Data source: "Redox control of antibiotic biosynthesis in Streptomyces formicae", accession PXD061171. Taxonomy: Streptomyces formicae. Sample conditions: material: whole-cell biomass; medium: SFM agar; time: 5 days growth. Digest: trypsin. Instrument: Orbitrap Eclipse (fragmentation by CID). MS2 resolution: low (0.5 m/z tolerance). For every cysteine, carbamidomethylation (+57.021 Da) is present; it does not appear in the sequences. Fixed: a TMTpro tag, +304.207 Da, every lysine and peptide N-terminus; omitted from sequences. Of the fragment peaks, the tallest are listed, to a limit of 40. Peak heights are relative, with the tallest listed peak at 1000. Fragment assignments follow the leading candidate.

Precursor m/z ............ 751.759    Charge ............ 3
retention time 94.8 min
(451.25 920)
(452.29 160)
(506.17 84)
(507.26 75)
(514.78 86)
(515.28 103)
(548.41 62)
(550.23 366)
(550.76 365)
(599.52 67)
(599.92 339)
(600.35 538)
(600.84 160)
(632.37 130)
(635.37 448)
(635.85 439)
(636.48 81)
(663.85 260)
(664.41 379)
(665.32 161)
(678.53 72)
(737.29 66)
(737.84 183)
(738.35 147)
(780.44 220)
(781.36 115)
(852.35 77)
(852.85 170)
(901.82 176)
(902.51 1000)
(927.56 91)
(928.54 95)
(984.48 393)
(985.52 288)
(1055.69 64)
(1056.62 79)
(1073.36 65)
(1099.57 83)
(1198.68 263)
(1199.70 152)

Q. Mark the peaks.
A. 451.25 -> y1+ +K; 780.44 -> y4+ +DDV; 927.56 -> y5+ +F; 984.48 -> y6+ +G; 1055.69 -> y7+ +A; 632.37 -> b3+ +IDV; 514.78 -> b7++; 1099.57 -> b8+ +A; 550.76 -> b8++; 1198.68 -> b9+ +V; 600.35 -> b9++; 635.37 -> b10++ +A; 663.85 -> b11++ +G; 737.84 -> b12++ +F; 901.82 -> b15++ +DDV; 515.28 -> b2-H2O+; 452.29 -> y1+ isotope; 781.36 -> y4+ isotope; 985.52 -> y6+ isotope; 1199.70 -> b9+ isotope

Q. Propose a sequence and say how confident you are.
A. IDVPGELAVAGFDDVK
Reliability: 0.99

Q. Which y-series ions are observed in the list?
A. y1, y4, y5, y6 and y7.

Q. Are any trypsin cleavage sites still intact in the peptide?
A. Zero missed sites.

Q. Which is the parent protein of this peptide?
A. LacI family DNA-binding transcriptional regulator (J4032_34870, A0ABY3WV41), residues 267 to 282; number of other genes with the same peptide: 1.